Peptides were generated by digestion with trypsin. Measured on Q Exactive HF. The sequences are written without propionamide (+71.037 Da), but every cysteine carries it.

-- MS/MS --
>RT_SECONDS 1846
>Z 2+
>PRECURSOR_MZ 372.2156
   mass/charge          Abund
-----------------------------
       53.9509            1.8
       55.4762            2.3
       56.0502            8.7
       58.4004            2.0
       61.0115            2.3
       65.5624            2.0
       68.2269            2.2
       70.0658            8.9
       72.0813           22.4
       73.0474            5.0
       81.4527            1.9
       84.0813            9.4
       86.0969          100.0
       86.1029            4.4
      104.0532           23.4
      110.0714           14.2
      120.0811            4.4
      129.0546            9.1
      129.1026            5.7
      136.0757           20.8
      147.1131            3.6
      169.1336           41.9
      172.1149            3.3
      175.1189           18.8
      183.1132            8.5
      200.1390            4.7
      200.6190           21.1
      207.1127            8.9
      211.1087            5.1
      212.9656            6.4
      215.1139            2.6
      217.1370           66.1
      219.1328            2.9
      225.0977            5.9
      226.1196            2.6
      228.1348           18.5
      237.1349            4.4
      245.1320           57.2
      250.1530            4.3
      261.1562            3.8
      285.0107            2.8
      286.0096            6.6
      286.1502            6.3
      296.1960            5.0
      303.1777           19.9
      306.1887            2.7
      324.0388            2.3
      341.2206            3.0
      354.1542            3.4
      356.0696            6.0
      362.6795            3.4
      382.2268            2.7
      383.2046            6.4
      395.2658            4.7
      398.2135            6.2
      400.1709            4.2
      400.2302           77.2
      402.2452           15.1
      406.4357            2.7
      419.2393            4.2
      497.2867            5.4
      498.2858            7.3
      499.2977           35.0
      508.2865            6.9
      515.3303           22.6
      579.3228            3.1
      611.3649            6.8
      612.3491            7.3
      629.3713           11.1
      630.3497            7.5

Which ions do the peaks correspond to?
86.10  immonium L/I
400.23  y4
217.14  a2
245.13  b2
499.30  y5
104.05  immonium M
72.08  immonium V
200.62  y4++
303.18  y3
175.12  y1
70.07  immonium P
383.20  y4-NH3
286.15  y3-NH3
250.15  y5++
215.11  y2-NH3
226.12  int. PAG

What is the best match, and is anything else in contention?
LMVPAGR (95%)

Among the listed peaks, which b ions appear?
b2.

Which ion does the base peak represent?
The peak at m/z 86.0969 is immonium L/I: the immonium ion of leucine or isoleucine.

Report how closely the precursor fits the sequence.
A theoretical m/z of 372.2153 puts the error at +0.9 ppm.

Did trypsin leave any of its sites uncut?
The peptide contains none.